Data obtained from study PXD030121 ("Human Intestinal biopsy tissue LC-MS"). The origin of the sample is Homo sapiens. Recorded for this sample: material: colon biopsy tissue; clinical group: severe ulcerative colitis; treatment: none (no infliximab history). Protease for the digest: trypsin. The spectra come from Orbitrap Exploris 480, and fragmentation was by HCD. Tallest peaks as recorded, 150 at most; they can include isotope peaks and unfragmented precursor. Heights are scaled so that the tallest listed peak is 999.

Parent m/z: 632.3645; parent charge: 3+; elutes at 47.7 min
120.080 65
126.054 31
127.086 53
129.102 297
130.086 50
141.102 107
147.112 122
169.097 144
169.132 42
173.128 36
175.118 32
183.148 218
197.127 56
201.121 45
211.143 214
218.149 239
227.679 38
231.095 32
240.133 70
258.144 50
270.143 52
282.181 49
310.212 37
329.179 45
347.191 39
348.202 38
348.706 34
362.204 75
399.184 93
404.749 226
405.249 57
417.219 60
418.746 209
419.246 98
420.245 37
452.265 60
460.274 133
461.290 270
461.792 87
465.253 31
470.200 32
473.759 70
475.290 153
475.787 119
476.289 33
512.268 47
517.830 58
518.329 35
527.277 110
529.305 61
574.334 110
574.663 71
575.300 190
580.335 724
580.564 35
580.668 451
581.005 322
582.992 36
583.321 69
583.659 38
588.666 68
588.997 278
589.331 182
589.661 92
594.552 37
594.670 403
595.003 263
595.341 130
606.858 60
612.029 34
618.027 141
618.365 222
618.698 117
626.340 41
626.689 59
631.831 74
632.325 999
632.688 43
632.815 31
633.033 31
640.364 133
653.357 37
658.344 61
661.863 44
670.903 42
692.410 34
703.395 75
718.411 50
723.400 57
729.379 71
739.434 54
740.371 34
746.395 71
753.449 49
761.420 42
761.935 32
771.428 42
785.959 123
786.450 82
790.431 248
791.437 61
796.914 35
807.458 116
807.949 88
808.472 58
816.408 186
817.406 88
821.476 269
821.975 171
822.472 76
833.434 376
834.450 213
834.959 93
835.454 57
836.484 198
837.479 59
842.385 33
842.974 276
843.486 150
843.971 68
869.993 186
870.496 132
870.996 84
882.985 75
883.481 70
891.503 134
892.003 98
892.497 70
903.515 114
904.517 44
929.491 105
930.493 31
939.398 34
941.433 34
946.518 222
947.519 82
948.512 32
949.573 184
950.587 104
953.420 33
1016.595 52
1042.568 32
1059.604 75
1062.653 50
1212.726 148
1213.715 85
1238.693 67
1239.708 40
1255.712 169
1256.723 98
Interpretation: LPATEKPVLLSK[Carbamyl]DIEAK
Confidence: 90%
Calculated mass: 1894.0775 Da
Mass error: -3.1 ppm
Bond coverage: 14 of 16
Protein match: Hypoxia up-regulated protein 1 (HYOU1, Q9Y4L1)
Organism: Homo sapiens
Precursor neutral mass: 1894.072 Da
Explained peaks:
* 147.112 = y1
* 218.149 = y2
* 347.191 = y3
* 460.274 = y4
* 575.300 = y5
* 746.395 = y6
* 833.434 = y7
* 417.219 = y7^2
* 946.518 = y8
* 473.759 = y8^2
* 1059.604 = y9
* 1255.712 = y11
* 692.410 = y12^2
* 807.458 = y14^2
* 842.974 = y15^2
* 891.503 = y16^2
* 594.670 = y16^3
* 211.143 = b2
* 282.181 = b3
* 512.268 = b5
* 640.364 = b6
* 836.484 = b8
* 418.746 = b8^2
* 949.573 = b9
* 475.290 = b9^2
* 1062.653 = b10
* 718.411 = b13^2
* 129.102 = y1-H2O
* 130.086 = y1-NH3
* 201.121 = y2-NH3
* 329.179 = y3-H2O
* 729.379 = y6-NH3
* 816.408 = y7-NH3
* 929.491 = y8-NH3
* 465.253 = y8-NH3^2
* 1042.568 = y9-NH3
* 1238.693 = y11-NH3
* 882.985 = y16-NH3^2
* 183.148 = a2
* 626.689 = precursor-NH3^3
* 141.102 = int(PA-CO)
* 169.097 = int(PA)
* 169.132 = int(PV-CO)
* 197.127 = int(PV)
* 231.095 = int(TE)
* 240.133 = int(EK-H2O)
* 258.144 = int(EK)
* 270.143 = int(PAT)
* 310.212 = int(PVL)
* 399.184 = int(PATE)
* 527.277 = int(PATEK)
* 419.246 = b8^2 iso1
* 595.003 = y16^3 iso1
* 595.341 = y16^3 iso2
* 817.406 = y7-NH3 iso1
* 883.481 = y16-NH3^2 iso1
* 892.003 = y16^2 iso1
* 892.497 = y16^2 iso2
* 930.493 = y8-NH3 iso1
* 947.519 = y8 iso1
* 1256.723 = y11 iso1